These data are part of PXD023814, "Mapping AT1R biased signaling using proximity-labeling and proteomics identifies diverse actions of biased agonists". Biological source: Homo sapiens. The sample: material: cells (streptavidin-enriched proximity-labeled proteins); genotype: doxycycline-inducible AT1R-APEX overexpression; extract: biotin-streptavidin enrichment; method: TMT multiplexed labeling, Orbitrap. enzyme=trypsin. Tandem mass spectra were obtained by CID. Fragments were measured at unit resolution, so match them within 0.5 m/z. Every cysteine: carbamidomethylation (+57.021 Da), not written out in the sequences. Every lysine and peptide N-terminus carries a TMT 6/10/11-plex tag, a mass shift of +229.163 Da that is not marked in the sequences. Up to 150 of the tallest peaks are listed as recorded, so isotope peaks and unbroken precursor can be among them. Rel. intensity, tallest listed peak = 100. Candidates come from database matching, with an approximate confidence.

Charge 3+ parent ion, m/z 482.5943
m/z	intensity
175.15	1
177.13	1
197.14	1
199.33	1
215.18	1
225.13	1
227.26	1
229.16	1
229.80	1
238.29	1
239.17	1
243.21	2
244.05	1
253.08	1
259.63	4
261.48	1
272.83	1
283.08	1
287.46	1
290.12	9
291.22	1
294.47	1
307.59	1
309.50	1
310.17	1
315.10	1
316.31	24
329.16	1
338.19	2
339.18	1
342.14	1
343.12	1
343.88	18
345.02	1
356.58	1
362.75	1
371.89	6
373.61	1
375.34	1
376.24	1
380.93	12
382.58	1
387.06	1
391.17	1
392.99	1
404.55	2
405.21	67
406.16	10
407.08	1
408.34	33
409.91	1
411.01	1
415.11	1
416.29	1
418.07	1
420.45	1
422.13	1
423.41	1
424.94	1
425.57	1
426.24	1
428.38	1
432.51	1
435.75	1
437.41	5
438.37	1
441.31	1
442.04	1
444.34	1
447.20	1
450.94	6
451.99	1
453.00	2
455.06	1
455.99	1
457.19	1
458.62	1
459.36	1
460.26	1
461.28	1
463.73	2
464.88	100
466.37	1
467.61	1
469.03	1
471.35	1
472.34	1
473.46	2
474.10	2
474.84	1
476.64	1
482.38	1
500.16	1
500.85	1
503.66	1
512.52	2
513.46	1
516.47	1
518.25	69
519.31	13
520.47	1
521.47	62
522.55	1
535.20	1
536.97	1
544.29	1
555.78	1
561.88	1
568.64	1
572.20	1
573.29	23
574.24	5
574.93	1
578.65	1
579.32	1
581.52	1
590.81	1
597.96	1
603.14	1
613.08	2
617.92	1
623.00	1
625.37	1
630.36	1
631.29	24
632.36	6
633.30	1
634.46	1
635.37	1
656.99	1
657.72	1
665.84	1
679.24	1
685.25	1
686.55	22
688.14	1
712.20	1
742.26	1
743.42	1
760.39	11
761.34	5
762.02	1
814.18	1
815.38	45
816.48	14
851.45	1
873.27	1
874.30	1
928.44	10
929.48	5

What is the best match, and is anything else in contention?
DDILEILDDR
Chance of being right: 0.99

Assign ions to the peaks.
259.63 → y4²⁺
290.12 → y2
316.31 → y5²⁺
343.88 → b4²⁺
371.89 → y6-H2O²⁺
380.93 → y6²⁺
405.21 → y3
406.16 → y3+i
408.34 → b5²⁺
437.41 → y7²⁺
464.88 → b6²⁺
518.25 → y4
519.31 → y4+i
521.47 → b7²⁺
573.29 → b3
574.24 → b3+i
631.29 → y5
632.36 → y5+i
686.55 → b4
760.39 → y6
761.34 → y6+i
815.38 → b5
816.48 → b5+i
928.44 → b6
929.48 → b6+i